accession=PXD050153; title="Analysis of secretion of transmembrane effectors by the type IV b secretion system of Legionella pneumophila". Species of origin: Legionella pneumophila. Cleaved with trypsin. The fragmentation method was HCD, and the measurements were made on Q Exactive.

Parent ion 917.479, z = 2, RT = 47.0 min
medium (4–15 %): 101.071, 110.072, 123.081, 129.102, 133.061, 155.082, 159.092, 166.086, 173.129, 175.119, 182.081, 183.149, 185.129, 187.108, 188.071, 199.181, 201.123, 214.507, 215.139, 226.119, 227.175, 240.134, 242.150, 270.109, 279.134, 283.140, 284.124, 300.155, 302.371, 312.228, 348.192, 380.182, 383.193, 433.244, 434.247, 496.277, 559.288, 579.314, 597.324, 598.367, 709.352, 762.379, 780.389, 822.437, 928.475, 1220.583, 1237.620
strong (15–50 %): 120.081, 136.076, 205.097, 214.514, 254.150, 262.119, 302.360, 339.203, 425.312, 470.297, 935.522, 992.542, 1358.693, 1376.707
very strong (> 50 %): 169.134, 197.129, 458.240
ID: LPEGVTPQLGPDATPVGW 90%
Molecular formula: C84H128N20O26 | Explained intensity: 40% | Bonds covered: 9 of 17 | Peptide ends: one end was not made by the enzyme | Residues whose order the peaks leave open: L1-V5, P7-Q8, P11-A13, P15-V16
Assignments:
101.07 imm. Q
159.09 imm. W
183.15 a2
205.10 y1
254.15 internal PVG
262.12 y2
270.11 internal GPD
284.12 internal PEG
339.20 internal PQL
383.19 internal PEGV
458.24 y4
496.28 b5
559.29 y5
579.31 b6-H2O
597.32 b6
822.44 b8
935.52 b9
992.54 b10
1237.62 y12
1358.69 b14-H2O
1376.71 b14